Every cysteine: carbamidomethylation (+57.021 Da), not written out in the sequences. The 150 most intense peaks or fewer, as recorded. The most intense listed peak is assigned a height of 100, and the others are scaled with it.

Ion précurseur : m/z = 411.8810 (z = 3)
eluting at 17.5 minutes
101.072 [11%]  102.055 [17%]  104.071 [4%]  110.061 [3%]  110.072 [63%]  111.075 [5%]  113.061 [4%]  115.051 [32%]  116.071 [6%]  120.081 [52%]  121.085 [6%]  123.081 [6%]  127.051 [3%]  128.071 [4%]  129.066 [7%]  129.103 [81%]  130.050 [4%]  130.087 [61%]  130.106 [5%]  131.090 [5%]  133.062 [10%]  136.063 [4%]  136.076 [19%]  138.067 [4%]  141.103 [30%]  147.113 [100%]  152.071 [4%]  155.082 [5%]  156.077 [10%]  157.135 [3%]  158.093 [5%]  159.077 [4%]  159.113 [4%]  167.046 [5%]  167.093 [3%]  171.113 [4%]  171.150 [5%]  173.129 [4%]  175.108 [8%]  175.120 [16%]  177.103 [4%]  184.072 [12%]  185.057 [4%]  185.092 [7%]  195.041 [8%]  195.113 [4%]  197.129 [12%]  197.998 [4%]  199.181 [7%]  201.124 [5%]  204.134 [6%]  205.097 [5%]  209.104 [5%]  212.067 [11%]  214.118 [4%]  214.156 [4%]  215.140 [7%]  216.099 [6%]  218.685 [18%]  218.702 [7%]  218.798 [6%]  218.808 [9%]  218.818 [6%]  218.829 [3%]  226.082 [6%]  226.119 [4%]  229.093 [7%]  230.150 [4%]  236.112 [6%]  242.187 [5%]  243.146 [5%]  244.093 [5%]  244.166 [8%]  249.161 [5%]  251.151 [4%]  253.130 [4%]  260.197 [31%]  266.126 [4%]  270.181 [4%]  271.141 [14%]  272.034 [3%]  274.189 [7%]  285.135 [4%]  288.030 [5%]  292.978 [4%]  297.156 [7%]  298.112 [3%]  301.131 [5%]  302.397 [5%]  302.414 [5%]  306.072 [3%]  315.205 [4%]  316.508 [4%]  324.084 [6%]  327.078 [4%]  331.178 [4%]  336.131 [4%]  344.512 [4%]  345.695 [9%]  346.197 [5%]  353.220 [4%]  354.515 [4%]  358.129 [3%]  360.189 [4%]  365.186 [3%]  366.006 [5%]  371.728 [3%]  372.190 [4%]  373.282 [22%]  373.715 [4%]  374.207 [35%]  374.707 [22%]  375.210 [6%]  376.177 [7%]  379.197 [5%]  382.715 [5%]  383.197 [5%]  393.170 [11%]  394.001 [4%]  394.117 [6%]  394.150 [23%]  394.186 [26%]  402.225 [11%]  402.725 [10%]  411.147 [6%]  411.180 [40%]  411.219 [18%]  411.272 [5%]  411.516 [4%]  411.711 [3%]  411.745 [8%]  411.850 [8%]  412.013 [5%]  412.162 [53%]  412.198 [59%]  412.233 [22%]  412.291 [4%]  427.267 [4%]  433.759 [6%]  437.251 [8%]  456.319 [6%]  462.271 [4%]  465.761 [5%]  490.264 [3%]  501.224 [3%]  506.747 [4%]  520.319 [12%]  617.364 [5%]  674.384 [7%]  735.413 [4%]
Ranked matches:
- NNENK[+114.0429]M[+15.9949]LLK | near certain, 99%
Theoretical neutral mass: 1232.6183 Da
Share of listed intensity explained: 23%
Backbone bonds with an ion: 5 of 8
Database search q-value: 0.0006
Source protein: mRNA cap guanine-N(7) methyltransferase (RNMT, O43148)
Observed mass: 1232.621 Da
Order not fixed by the main ion series: E3-K5
Peak assignments:
m/z 147.113: y1
m/z 260.197: y2
m/z 373.282: y3
m/z 520.319: y4
m/z 229.093: b2
m/z 129.103: y1-H2O
m/z 130.087: y1-NH3
m/z 242.187: y2-H2O
m/z 456.319: y4-CH4SO
m/z 212.067: b2-NH3
m/z 102.055: imm(E)
m/z 130.106: y1-H2O 13C
m/z 131.090: y1-NH3 13C

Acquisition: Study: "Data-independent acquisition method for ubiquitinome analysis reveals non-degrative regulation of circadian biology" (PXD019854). Derived from Homo sapiens. The sample: strain: U2OS; material: cells; treatment: MG132 (proteasome inhibitor); dose: 10 µM; time: 4 h; medium: DMEM with 10% fetal bovine serum; extract: diGly (K-ε-GG) antibody enrichment; fraction: pool P1. The enzyme used for digestion was trypsin. Mass spectrometer: Q Exactive. Fragmentation method: HCD.